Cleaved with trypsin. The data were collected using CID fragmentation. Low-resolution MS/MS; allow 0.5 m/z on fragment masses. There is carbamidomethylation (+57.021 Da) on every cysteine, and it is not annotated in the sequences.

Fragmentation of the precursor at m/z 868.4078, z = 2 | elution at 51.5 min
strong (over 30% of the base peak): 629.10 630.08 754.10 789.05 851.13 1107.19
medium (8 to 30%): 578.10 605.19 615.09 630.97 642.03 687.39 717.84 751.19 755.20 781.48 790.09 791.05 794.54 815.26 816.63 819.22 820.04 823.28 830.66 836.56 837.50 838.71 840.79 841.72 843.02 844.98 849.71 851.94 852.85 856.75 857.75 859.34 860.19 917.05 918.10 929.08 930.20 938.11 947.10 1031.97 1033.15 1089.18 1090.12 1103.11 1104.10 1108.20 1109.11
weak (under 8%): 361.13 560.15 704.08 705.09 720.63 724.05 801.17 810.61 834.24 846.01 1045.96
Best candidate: TLSFAIADGACPGNEGR (confidence 0.99)
Molecular formula: C72H114N22O26S | Precursor mass error: +0.9 ppm | Explained intensity: 49% | Bonds covered: 7 of 16 | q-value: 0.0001
Ion assignments: 361.13: y(3) +EGR; 629.10: y(6) +PGN; 789.05: y(7) +C; 860.19: y(8) +A; 917.05: y(9) +G; 1031.97: y(10) +D; 1103.11: y(11) +A; 704.08: b(7); 819.22: b(8) +D; 947.10: b(10) +GA; 1107.19: b(11) +C; 843.02: y(8)-NH3; 615.09: b(6)-H2O; 801.17: b(8)-H2O; 1089.18: b(11)-H2O; 859.34: prec-H2O(2+); 630.08: y(6) 13C; 790.09: y(7) 13C; 918.10: y(9) 13C; 1104.10: y(11) 13C; 1108.20: b(11) 13C